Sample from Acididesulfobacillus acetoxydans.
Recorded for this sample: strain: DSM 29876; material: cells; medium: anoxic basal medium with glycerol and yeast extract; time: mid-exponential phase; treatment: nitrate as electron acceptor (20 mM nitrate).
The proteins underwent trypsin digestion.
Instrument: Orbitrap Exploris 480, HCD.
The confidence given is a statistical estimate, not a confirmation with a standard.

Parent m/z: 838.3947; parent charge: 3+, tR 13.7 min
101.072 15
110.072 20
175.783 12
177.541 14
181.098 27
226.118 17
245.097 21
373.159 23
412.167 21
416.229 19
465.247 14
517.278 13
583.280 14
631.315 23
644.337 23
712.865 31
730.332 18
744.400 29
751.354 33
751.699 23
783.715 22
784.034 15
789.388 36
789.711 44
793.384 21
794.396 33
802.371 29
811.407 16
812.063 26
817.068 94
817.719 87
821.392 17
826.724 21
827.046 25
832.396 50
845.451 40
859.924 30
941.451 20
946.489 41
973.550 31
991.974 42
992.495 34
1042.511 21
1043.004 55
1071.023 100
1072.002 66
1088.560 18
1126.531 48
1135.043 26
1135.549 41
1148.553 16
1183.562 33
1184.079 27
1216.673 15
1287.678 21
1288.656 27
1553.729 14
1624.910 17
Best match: M[Oxidation]PQGTTYMYHAQDKTLNTPGSR
Confidence: 99%
Modifications: oxidation on M1 | Formula: C106H165N31O36S2 | Monoisotopic mass: 2512.1475 Da | Precursor mass error: +5.9 ppm | Matched intensity: 48% | Protein match: nitrate reductase (quinone) (DEACI_1355, A0A8S0WF62) | Protein's organism: Acididesulfobacillus acetoxydans
Annotated peaks: 101.072 (imm. Q) | 110.072 (imm. H) | 181.098 (b2-CH4SO) | 226.118 (internal PQ) | 245.097 (b2) | 373.159 (b3) | 412.167 (b4-H2O) | 416.229 (y4) | 517.278 (y5) | 631.315 (y6) | 644.337 (y12 2+) | 712.865 (y13 2+) | 744.400 (y7) | 794.396 (y14 2+) | 832.396 (parent-H2O 3+) | 845.451 (y8) | 859.924 (y15 2+) | 941.451 (y16 2+) | 973.550 (y9) | 991.974 (y17 2+) | 1042.511 (y18 2+) | 1071.023 (y19 2+) | 1088.560 (y10) | 1126.531 (b20 2+) | 1135.043 (y20 2+) | 1135.549 (y20 2+ isotope) | 1183.562 (y21 2+) | 1287.678 (y12)